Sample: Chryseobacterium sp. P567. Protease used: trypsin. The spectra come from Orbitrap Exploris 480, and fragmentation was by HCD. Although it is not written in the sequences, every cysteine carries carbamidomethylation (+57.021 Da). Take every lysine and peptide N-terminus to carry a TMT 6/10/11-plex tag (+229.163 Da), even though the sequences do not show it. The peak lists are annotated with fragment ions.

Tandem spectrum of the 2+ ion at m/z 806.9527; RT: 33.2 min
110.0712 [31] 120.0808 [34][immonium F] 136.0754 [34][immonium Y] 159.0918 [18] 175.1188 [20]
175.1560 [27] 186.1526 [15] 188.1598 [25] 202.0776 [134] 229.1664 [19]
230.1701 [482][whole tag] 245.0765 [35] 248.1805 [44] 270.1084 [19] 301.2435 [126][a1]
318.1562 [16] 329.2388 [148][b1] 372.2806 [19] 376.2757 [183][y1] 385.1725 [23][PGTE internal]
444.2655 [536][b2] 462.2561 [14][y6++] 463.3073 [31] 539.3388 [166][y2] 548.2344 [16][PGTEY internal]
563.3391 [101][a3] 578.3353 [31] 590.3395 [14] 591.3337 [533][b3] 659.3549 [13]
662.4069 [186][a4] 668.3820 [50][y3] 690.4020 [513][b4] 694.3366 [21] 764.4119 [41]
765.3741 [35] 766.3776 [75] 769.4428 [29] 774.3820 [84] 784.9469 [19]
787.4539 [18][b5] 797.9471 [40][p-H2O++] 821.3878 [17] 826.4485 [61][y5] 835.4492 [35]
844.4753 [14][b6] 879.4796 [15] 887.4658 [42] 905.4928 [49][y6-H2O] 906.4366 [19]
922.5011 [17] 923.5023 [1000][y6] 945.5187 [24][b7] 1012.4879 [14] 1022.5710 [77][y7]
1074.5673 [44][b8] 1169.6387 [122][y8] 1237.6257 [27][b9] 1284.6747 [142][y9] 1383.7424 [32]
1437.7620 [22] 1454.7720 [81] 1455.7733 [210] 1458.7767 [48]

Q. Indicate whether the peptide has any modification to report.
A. No.

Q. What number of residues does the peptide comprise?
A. It contains 10 residues.

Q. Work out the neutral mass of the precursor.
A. Neutral mass: 1611.891 Da; formula: (m/z − 1.00728) × 2.

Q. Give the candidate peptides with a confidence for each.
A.
- VDFVPGTEYK (99%)

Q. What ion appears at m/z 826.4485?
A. Peak at m/z 826.4485, assigned y5: the last 5 residues (GTEYK), charge 1+.